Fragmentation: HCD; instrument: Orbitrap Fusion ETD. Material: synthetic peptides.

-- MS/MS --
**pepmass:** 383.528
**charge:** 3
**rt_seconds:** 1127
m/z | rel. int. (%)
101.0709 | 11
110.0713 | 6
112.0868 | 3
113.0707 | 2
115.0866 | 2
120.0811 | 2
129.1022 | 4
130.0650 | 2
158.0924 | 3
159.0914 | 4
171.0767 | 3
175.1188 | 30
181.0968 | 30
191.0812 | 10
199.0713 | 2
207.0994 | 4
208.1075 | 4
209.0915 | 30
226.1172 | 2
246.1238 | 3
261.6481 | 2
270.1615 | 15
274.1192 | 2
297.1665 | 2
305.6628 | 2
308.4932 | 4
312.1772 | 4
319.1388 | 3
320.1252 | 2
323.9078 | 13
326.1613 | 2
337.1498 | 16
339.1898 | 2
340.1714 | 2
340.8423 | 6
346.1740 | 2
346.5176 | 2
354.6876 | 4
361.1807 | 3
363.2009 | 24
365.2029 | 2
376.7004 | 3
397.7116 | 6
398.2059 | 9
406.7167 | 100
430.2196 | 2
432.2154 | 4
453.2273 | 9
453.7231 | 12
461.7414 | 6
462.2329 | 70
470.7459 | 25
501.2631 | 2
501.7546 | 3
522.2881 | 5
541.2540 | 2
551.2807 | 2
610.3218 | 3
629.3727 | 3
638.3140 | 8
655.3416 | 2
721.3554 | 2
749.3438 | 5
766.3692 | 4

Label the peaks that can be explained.
406.72 y6++ | 462.23 y7-NH3++ | 181.10 a2 | 209.09 b2 | 175.12 y1 | 470.75 y7++ | 363.20 y5++ | 337.15 b3 | 270.16 y4++ | 101.07 Imm-Q | 191.08 b2-H2O | 398.21 y6-NH3++ | 110.07 Imm-H | 461.74 y7-H2O++ | 397.71 y6-H2O++ | 522.29 y4-NH3 | 354.69 y5-NH3++ | 766.37 b6 | 312.18 y2 | 159.09 Imm-W | 246.12 internal SW-CO | 319.14 b3-H2O | 112.09 Imm-R-NH3 | 158.09 y1-NH3 | 226.12 internal PQ | 551.28 internal WRAH | 261.65 y4-NH3++ | 320.13 b3-NH3 | 346.52 y8+++ | 365.20 y3-H2O | 430.22 internal SWR | 501.26 internal SWRA | 274.12 internal SW

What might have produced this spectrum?
[-17.0265]-QPQSWRAHR, 99%